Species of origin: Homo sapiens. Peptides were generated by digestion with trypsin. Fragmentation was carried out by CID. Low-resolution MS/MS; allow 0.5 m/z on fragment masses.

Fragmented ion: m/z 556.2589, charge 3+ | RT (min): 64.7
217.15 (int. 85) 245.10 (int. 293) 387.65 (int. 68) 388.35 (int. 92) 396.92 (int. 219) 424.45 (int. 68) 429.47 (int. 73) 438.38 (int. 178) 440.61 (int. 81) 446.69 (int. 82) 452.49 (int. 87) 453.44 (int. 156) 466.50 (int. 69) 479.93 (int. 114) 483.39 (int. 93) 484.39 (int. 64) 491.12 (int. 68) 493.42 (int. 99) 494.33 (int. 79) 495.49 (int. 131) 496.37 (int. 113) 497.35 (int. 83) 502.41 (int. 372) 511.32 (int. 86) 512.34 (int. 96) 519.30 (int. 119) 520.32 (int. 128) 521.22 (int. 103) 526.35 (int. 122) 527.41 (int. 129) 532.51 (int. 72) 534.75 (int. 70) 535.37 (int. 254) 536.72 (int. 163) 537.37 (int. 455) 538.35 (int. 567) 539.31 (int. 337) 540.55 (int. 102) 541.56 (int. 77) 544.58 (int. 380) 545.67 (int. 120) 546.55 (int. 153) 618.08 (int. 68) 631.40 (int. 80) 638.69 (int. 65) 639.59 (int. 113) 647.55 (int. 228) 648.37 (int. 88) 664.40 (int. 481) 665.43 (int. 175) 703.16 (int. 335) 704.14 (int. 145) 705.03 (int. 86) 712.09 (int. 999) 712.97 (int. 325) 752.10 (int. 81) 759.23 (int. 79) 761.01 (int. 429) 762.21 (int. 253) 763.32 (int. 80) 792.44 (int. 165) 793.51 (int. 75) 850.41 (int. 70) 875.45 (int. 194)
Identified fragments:
388.35 → y3
535.37 → y4
664.40 → y5
792.44 → y6
396.92 → y6++
453.44 → y7++
647.55 → y10++
712.09 → y11++
245.10 → b2
875.45 → b7
438.38 → b7++
502.41 → b8++
761.01 → b12++
493.42 → b8-H2O++
631.40 → b10-H2O++
217.15 → a2
665.43 → y5 iso1
793.51 → y6 iso1
Best hit: DEEKMELQEM[Oxidation]QLK
Conf.: tentative
Competing matches: DEEKMEIQEM[Oxidation]QLK (tentative)
I/L variants: identical fragment masses.